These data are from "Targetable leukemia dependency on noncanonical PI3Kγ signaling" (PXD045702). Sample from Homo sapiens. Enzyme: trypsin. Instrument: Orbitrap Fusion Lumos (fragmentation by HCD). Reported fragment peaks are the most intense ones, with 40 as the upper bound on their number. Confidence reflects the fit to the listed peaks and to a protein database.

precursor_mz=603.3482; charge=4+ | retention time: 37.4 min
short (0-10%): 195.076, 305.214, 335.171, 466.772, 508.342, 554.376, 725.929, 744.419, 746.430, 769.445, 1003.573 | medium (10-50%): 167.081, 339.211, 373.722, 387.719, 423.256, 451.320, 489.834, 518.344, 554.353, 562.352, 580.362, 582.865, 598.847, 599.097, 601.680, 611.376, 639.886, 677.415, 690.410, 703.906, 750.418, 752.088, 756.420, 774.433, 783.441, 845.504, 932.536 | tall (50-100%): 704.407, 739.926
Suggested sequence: [TMTpro]-K[TMTpro]LGAGEGGEASVS[Dehydrated]PEK[TMTpro]
Confidence: 90%
Next best: none
Modifications: a TMTpro tag on the N-terminus, a TMTpro tag on K1, dehydration on S13 and a TMTpro tag on K16
Formula: C87[13C]21H179N21[15N]6O33
Intensity explained: 79%
Bonds covered: 12 of 15
Species: Homo sapiens
Observed mass: 2409.364 Da
Stretches of unproven order: K1-A4
Matched peaks: 167.081 S[Dehydrated]P internal | 305.214 intact tag | 339.211 y3 2+ | 373.722 y4 2+ | 423.256 y5 2+ | 451.320 y1 | 466.772 y6 2+ | 489.834 b4 2+ | 518.344 b5 2+ | 562.352 y2-H2O | 580.362 y2 | 582.865 b6 2+ | 598.847 prec-H2O 4+ | 599.097 prec-NH3 4+ | 611.376 b7 2+ | 639.886 b8 2+ | 677.415 y3 | 704.407 b9 2+ | 739.926 b10 2+ | 746.430 y4 | 774.433 b11-H2O 2+ | 783.441 b11 2+ | 845.504 y5 | 932.536 y6 | 1003.573 y7